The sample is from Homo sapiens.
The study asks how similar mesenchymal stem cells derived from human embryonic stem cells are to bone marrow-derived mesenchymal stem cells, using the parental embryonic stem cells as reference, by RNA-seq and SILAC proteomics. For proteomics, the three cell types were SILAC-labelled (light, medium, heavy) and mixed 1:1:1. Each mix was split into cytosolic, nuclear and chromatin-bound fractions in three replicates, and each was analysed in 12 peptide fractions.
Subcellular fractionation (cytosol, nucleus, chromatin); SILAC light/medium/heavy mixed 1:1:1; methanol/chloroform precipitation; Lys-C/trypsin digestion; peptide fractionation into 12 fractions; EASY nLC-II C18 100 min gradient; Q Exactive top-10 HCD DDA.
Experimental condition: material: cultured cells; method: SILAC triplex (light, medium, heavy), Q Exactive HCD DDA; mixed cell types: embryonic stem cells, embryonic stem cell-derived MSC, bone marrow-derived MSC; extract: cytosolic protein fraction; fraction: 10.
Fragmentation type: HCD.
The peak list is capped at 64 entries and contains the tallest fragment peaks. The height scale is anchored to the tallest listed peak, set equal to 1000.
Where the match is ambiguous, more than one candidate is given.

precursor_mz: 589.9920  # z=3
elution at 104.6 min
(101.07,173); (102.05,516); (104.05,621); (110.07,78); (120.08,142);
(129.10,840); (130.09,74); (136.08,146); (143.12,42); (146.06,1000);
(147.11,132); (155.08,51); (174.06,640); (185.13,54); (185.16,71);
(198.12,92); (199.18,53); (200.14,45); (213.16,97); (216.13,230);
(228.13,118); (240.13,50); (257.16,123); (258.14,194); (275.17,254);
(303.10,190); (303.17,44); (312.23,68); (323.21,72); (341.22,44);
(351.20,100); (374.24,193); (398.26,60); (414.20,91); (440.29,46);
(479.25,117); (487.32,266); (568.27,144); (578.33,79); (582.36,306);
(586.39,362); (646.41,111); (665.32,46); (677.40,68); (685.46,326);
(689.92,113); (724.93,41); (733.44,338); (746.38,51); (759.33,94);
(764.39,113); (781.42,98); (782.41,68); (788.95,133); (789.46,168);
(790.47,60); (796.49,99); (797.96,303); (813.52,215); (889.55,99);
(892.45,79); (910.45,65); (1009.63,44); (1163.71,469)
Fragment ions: {"147.11": "y1 +K", "275.17": "y2 +Q", "374.24": "y3 +V", "487.32": "y4 +L", "586.39": "y5 +V", "685.46": "y6 +V", "813.52": "y7 +Q", "1009.63": "y9 +PV", "1163.71": "y11 +PG", "582.36": "y11++", "646.41": "y12++ +K", "689.92": "y13++ +S", "733.44": "y14++ +S", "797.96": "y15++ +E", "174.06": "b1 +[+42.0106]-M", "303.10": "b2 +E", "759.33": "b7", "129.10": "y1-H2O", "130.09": "y1-NH3", "257.16": "y2-H2O", "258.14": "y2-NH3", "796.49": "y7-NH3", "724.93": "y14-NH3++", "788.95": "y15-H2O++", "146.06": "a1", "155.08": "int PG", "185.16": "int VL-CO", "198.12": "int SK-H2O", "200.14": "int VQ-CO", "213.16": "int VL", "216.13": "int SK", "228.13": "int VQ", "303.17": "int SSK", "312.23": "int VVL", "341.22": "int LVQ", "351.20": "int PGPV", "440.29": "int QVVL", "578.33": "int PGPVQV", "101.07": "imm Q", "102.05": "imm E", "104.05": "imm M", "789.46": "y15-H2O++ iso1"}
What it could be:
#1 [+42.0106]-MESSKPGPVQVVLVQK, almost certain, 99%
Mods: acetylation on the N-terminus | Precursor error: -3.3 ppm | Matched intensity: 84% | Bond coverage: 13 of 15 | From protein: Atlastin-3 (ATL3, Q6DD88) | Protein positions: 19-34 | Organism: Homo sapiens | Precursor neutral mass: 1766.954 Da